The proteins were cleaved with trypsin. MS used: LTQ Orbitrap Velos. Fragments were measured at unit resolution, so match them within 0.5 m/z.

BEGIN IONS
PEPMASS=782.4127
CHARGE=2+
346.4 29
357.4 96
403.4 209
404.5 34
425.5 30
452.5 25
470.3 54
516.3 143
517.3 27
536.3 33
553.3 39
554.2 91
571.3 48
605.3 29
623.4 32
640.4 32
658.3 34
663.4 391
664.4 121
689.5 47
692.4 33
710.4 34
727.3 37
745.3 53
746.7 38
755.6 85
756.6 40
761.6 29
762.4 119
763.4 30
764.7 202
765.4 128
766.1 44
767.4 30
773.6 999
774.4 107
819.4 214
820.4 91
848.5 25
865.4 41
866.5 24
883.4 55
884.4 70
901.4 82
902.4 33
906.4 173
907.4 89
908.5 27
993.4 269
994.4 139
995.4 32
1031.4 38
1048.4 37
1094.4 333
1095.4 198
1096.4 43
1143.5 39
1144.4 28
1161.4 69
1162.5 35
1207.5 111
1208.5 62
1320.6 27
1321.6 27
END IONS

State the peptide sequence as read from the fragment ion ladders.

The precursor has m/z 782.4127 and charge 2+, which gives a neutral mass of 1562.811 Da.

We read the y series from the C-terminus, starting from water plus a proton (19.018):
y? 403.4: +384.4 = residues left unassigned
y? 516.3: +112.9 = L/I
y? 663.4: +147.1 = F
y? 762.4: +99.0 = V
y? 819.4: +57.0 = G
y? 906.4: +87.0 = S
y? 993.4: +87.0 = S
y? 1094.4: +101.0 = T
y? 1207.5: +113.1 = L/I
y? 1320.6: +113.1 = L/I
From the last y ion to the whole peptide (MH+): 243.2 = maybe D + K/Q, or E + N, or G + W, or R + S; order not shown

b ladder, starting at 1.007 for a proton, read from the N-terminus:
b? 470.3: +469.3 = residues left unassigned
b? 571.3: +101.0 = T
b? 658.3: +87.0 = S
b? 901.4: +243.1 = maybe D + K/Q, or E + N, or G + W, or R + S; order not shown
b? 1048.4: +147.0 = F
b? 1161.4: +113.0 = L/I
From the last b ion to the whole peptide (MH+, less water): 384.4 = residues left unassigned

Putting the steps together: [243.2 Da]LLTSSGVFL[384.4 Da]. This is not a full sequence. Leu and Ile weigh the same, so both are written L.

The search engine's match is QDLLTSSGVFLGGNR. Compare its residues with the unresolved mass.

The gap of 243.2 is QD, calculated 243.086.
The gap of 384.4 is GGNR, calculated 384.187.
Total: 1562.805 Da calculated, 1562.811 Da from the precursor.

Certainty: near certain, 99%
Matched peaks:
773.6	p-H2O^2
663.4	y6
1094.4	y11
993.4	y10
819.4	y8
403.4	y4
1095.4	y11 M+1
906.4	y9
516.3	y5
994.4	y10 M+1
664.4	y6 M+1
762.4	y7
1207.5	y12
820.4	y8 M+1
554.2	b5-NH3
907.4	y9 M+1
901.4	b9
884.4	b9-NH3
1161.4	b11
1208.5	y12 M+1
883.4	b9-H2O
470.3	b4
571.3	b5
1143.5	b11-H2O
553.3	b5-H2O
1031.4	b10-NH3
1048.4	b10
727.3	b7-H2O
1162.5	b11 M+1
658.3	b6
404.5	y4 M+1
902.4	b9 M+1
640.4	b6-H2O
763.4	y7 M+1
1320.6	y13
1321.6	y13 M+1
517.3	y5 M+1